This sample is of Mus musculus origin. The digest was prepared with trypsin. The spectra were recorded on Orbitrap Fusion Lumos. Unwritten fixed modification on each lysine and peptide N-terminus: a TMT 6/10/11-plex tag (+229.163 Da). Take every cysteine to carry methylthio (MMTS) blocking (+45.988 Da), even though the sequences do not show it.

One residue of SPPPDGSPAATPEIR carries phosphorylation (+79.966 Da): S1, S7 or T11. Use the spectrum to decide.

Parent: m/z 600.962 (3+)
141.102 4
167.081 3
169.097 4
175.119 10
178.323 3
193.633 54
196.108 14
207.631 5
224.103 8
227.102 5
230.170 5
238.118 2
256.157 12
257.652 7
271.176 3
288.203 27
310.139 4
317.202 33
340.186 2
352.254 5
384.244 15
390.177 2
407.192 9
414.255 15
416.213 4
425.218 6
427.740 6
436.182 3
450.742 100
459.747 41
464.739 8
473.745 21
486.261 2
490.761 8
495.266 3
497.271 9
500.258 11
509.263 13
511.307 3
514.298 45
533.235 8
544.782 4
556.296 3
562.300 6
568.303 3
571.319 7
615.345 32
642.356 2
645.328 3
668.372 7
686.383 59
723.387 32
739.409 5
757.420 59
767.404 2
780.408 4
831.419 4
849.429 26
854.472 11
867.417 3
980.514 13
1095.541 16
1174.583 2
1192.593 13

The modification is assigned to S7: SPPPDGS(ph)PAATPEIR. The evidence from y5 at 615.345, y6 at 686.383 and y7 at 757.420 fits S7 and not T11. Compatible with b1 at 317.202, b2 at 414.255 and b5 at 723.387: S7. Not compatible: S1.

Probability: 0.99
Ions assigned:
175.119,y1
288.203,y2
514.298,y4
257.652,y4(2+)
615.345,y5
686.383,y6
757.420,y7
854.472,y8
427.740,y8(2+)
317.202,b1
414.255,b2
511.307,b3
723.387,b5
780.408,b6
271.176,y2-NH3
497.271,y4-NH3
668.372,y6-H2O
739.409,y7-H2O
980.514,y10-H3PO4
490.761,y10-H3PO4(2+)
1095.541,y11-H3PO4
1192.593,y12-H3PO4
645.328,y13-H3PO4(2+)
849.429,b7-H3PO4
568.303,prec-H3PO4(3+)
141.102,internal PA-CO
169.097,internal PA
227.102,internal PE
310.139,internal PPD
340.186,internal PEI
407.192,internal PPPD
230.170,whole tag